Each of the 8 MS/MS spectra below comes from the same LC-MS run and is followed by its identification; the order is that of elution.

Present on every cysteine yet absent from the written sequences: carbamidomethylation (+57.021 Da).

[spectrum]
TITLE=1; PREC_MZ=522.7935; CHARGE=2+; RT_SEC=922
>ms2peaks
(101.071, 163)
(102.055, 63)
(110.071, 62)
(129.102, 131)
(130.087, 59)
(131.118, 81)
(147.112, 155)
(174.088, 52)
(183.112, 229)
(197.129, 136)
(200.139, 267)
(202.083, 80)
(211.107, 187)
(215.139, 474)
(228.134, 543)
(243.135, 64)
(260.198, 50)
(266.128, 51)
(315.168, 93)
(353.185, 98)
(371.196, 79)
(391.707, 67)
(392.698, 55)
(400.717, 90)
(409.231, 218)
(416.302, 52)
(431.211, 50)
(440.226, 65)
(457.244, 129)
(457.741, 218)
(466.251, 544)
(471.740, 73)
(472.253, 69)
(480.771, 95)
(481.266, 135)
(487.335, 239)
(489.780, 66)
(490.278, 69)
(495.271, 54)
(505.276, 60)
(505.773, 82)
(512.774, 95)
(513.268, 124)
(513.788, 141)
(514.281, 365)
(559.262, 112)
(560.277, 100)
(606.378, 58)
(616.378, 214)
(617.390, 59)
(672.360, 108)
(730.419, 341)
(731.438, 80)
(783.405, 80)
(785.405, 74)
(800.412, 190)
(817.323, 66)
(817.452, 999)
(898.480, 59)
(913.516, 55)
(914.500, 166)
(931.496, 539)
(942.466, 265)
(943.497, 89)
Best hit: LNSNEARLK 99%
Modified residues: none | Matched intensity: 59%
Matched peaks: {"imm(E)": 102.06, "y1-18": 129.10, "y1-17": 130.09, "y1": 147.11, "internal NS-28": 174.09, "a2": 200.14, "internal NS": 202.08, "b2-17": 211.11, "b2": 228.13, "y2": 260.20, "b3": 315.17, "y7-17(2+)": 400.72, "y7(2+)": 409.23, "y3": 416.30, "y8-18(2+)": 457.24, "y8-17(2+)": 457.74, "y8(2+)": 466.25, "y4": 487.34, "precursor-18(2+)": 513.79, "precursor-17(2+)": 514.28, "y5": 616.38, "y6": 730.42, "y7": 817.45, "b8": 898.48, "y8": 931.50}

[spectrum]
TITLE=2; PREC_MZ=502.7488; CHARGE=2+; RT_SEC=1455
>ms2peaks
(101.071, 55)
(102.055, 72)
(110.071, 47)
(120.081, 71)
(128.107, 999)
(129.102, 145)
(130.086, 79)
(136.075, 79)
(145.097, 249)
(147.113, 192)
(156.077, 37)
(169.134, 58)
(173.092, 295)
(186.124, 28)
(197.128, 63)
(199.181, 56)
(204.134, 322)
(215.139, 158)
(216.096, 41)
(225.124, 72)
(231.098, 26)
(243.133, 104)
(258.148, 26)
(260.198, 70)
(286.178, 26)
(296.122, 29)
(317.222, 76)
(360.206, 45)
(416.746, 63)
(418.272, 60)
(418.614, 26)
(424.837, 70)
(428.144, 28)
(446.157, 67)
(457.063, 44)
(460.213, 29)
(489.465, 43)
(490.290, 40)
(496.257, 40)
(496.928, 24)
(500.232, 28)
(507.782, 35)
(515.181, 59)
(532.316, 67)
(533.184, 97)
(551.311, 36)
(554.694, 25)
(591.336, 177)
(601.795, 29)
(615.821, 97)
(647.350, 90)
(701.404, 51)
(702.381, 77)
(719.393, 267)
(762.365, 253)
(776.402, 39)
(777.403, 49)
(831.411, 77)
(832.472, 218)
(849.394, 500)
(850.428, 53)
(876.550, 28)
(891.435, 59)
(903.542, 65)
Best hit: (+42.01)-LSDDNTIGK 99%
Modified residues: acetylation on the N-terminus | Matched intensity: 48%
Matched peaks: {"a1": 128.11, "y1-18": 129.10, "y1-17": 130.09, "y1": 147.11, "y2-18": 186.12, "y2": 204.13, "a2": 215.14, "internal NT": 216.10, "b2-18": 225.12, "b2": 243.13, "y5-17(2+)": 258.15, "y3": 317.22, "y4": 418.27, "y5": 532.32, "y7": 762.37, "y8": 849.39}

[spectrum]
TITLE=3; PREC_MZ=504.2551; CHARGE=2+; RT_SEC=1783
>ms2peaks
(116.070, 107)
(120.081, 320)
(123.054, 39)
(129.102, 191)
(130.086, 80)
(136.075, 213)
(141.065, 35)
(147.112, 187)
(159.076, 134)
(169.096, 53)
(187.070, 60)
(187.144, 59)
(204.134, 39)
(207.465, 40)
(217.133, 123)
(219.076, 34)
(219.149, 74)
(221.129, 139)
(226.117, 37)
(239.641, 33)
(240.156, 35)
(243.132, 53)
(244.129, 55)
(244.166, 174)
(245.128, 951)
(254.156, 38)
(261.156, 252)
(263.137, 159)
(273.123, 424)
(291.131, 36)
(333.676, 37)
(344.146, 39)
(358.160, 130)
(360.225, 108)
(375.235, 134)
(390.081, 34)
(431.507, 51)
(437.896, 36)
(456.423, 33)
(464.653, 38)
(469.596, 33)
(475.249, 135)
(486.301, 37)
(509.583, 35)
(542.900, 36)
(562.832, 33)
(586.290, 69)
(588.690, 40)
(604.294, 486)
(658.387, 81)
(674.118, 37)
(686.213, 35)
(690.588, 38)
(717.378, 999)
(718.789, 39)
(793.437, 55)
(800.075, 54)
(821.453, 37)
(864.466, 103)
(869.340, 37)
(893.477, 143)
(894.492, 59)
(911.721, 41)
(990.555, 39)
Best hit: (+42.01)-TFIEDVNK 99%
Modified residues: acetylation on the N-terminus | Matched intensity: 51%
Matched peaks: {"a1": 116.07, "imm(F)": 120.08, "y1-18": 129.10, "y1-17": 130.09, "y1": 147.11, "internal IE": 243.13, "y2-17": 244.13, "y2": 261.16, "a2": 263.14, "b2-18": 273.12, "b2": 291.13, "internal EDV": 344.15, "internal IED": 358.16, "y3": 360.23, "y4": 475.25, "y5-18": 586.29, "y5": 604.29, "y6": 717.38}

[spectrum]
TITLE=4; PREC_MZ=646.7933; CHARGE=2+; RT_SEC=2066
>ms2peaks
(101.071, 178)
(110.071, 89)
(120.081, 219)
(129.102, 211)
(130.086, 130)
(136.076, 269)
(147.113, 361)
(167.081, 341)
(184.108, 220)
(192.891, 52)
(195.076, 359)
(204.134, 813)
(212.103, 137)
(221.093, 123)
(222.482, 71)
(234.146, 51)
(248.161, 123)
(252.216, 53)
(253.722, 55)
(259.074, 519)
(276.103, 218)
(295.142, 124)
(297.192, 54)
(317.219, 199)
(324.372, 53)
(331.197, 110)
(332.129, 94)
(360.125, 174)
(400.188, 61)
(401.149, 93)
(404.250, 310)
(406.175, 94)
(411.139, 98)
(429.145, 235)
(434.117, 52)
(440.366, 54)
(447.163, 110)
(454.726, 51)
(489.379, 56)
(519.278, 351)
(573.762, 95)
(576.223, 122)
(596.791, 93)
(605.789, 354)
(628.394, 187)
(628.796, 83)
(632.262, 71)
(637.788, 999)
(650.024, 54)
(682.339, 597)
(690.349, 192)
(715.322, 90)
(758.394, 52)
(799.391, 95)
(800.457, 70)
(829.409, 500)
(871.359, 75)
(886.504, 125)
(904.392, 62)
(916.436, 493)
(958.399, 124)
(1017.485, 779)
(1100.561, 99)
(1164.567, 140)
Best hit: QM(+15.99)TSFYDSLGK 99%
Modified residues: oxidation on M2 | Matched intensity: 60%
Matched peaks: {"a1": 101.07, "imm(F)": 120.08, "y1-18": 129.10, "y1-17": 130.09, "imm(Y)": 136.08, "y1": 147.11, "y2": 204.13, "b2-64": 212.10, "b2-17": 259.07, "b2": 276.10, "y3": 317.22, "b3-17": 360.13, "y4": 404.25, "y5": 519.28, "y10-18(2+)": 573.76, "precursor-18(2+)": 637.79, "y6": 682.34, "y7": 829.41, "y8": 916.44, "y9": 1017.49}

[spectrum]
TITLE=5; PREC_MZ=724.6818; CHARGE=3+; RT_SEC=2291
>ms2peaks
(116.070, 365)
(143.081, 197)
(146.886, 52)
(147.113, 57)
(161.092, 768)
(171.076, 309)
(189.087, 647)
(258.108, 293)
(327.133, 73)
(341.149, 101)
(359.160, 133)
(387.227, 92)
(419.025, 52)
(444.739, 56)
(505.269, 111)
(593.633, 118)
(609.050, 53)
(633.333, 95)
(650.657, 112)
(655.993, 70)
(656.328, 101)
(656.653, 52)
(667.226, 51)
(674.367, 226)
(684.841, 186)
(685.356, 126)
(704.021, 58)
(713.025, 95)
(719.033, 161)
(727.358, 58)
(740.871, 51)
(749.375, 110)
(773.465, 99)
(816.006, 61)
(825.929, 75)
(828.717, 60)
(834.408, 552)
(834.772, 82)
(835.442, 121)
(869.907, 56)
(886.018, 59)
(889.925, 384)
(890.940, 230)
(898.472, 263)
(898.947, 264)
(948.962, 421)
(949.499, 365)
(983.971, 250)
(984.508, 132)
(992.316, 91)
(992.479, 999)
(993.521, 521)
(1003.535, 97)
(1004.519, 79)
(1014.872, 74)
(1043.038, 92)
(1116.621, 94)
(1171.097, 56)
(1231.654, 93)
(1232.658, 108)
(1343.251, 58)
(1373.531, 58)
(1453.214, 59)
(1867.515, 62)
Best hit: STSTQGLEHDLDDVNARWK 90%
Modified residues: none | Matched intensity: 49%
Matched peaks: {"y1": 147.11, "a2": 161.09, "b2-18": 171.08, "b2": 189.09, "b3-18": 258.11, "b4-18": 359.16, "y6(2+)": 387.23, "y7(2+)": 444.74, "y5": 674.37, "y11(2+)": 684.84, "y14(2+)": 834.41, "y15-17(2+)": 889.93, "y16(2+)": 948.96, "y17-17(2+)": 983.97, "y17(2+)": 992.48}

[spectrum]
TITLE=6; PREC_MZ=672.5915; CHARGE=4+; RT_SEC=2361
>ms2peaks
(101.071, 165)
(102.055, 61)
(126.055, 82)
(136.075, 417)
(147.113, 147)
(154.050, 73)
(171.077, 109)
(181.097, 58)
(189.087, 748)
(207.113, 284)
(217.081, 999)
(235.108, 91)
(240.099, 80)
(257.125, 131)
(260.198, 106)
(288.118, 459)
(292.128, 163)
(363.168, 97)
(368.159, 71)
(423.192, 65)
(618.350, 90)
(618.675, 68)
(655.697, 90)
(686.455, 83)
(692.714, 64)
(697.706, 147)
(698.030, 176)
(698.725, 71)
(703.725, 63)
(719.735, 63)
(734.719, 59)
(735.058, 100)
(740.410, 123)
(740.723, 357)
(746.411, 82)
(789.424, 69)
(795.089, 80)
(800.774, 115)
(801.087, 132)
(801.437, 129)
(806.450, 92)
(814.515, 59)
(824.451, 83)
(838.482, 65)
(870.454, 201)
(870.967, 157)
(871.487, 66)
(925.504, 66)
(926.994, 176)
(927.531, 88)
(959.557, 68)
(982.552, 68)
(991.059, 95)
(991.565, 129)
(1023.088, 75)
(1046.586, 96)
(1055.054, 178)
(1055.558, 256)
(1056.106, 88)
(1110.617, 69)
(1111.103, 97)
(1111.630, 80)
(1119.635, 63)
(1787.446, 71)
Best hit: SEAYQQQIEM(+15.99)ERLNHQAELLLK 90%
Modified residues: oxidation on M10 | Matched intensity: 46%
Matched peaks: {"imm(Q)": 101.07, "imm(E)": 102.06, "imm(Y)": 136.08, "y1": 147.11, "a2": 189.09, "b2": 217.08, "y2": 260.20, "b3": 288.12, "internal AYQ": 363.17, "y6": 686.46, "y7": 814.52, "y14(2+)": 870.45, "y15(2+)": 926.99, "y17(2+)": 1055.05, "y17(2+)+i": 1055.56}

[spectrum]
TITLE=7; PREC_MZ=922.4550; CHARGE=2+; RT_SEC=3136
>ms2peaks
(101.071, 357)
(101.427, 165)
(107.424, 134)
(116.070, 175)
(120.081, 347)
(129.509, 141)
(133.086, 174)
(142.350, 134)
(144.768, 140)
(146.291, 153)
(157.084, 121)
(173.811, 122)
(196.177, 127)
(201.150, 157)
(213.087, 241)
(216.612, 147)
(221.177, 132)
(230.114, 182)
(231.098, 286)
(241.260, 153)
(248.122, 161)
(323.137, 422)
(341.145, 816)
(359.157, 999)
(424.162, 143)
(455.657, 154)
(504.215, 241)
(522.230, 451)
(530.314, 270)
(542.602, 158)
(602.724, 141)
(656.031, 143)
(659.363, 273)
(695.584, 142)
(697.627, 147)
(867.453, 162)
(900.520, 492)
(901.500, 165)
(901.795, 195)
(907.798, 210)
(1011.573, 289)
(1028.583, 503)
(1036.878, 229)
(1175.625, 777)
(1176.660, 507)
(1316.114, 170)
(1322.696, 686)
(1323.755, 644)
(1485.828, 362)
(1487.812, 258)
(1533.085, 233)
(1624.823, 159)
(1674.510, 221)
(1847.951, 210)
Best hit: (+42.01)-TSQYFFQLQEHFVK 90%
Modified residues: acetylation on the N-terminus | Matched intensity: 40%
Matched peaks: {"imm(Q)": 101.07, "a1": 116.07, "imm(F)": 120.08, "b2-18": 213.09, "b2": 231.10, "b3-18": 341.15, "b3": 359.16, "b4-18": 504.22, "b4": 522.23, "y4": 530.31, "y5": 659.36, "y9": 1175.63, "y10": 1322.70}

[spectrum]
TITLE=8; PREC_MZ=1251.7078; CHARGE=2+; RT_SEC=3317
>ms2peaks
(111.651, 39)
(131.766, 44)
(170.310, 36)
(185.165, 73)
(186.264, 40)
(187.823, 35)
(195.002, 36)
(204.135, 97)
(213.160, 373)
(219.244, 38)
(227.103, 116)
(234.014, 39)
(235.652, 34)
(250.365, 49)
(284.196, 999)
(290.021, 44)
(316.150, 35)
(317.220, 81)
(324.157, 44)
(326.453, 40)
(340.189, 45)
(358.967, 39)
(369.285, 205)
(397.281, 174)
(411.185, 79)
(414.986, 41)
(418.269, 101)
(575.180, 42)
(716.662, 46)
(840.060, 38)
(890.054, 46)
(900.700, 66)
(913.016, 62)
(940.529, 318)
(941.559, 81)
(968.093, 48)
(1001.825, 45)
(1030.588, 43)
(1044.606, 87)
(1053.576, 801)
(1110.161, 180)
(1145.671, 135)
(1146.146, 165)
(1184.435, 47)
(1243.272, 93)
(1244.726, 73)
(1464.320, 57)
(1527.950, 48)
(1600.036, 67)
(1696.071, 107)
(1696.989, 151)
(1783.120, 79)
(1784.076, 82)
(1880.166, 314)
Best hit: VLALPEPSPAAPTLRSELELTLGK 90%
Modified residues: none | Matched intensity: 59%
Matched peaks: {"a2": 185.17, "y2": 204.14, "b2": 213.16, "internal PE": 227.10, "b3": 284.20, "y3": 317.22, "internal PEP": 324.16, "internal LPE": 340.19, "a4": 369.29, "b4": 397.28, "internal PEPS": 411.19, "y4": 418.27, "b18-18(2+)": 913.02, "y18(2+)": 940.53, "y20(2+)": 1053.58, "y10": 1145.67}

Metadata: Source species: Homo sapiens. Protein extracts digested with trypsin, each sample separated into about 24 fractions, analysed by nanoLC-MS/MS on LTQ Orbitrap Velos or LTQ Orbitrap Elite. Protease used: trypsin. The peptide ions were fragmented by HCD.